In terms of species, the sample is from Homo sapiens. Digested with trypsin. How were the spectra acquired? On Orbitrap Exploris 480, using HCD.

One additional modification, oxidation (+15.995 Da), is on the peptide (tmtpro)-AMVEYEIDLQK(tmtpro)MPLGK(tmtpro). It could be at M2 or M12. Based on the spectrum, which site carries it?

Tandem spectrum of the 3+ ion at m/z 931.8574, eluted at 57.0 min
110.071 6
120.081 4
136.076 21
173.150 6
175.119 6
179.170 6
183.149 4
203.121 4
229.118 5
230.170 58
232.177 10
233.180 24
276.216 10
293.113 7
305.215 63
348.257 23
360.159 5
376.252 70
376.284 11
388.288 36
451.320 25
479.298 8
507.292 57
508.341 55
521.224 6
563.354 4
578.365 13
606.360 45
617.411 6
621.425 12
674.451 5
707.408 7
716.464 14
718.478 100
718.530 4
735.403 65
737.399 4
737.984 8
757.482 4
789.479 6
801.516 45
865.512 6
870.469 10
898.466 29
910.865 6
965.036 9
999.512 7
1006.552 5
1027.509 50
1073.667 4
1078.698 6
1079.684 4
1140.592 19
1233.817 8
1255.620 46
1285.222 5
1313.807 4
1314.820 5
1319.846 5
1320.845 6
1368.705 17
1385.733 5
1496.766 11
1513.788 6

The site that agrees with b2+ at 507.292, b4+ at 735.403 and b6+ at 1027.509 is M12 and not M2. Assigned site M12: (tmtpro)-AMVEYEIDLQK(tmtpro)M(ox)PLGK(tmtpro).

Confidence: confident
Peak assignments:
136.076  Y immonium
229.118  internal VE
293.113  internal EY
305.215  tag ion
348.257  a1+
360.159  internal MVE
376.252  b1+
451.320  y1+
479.298  a2+
507.292  b2+
508.341  y2+
521.224  internal VEYE
578.365  a3+
606.360  b3+
621.425  y3+
674.451  internal LQK(tmtpro)
707.408  a4+
718.478  y4+
735.403  b4+
789.479  internal DLQK(tmtpro)
801.516  y5-CH4SO+
865.512  y5+
870.469  a5+
898.466  b5+
965.036  b11++
999.512  a6+
1027.509  b6+
1140.592  b7+
1233.817  y6-CH4SO+
1255.620  b8+
1368.705  b9+
1496.766  b10+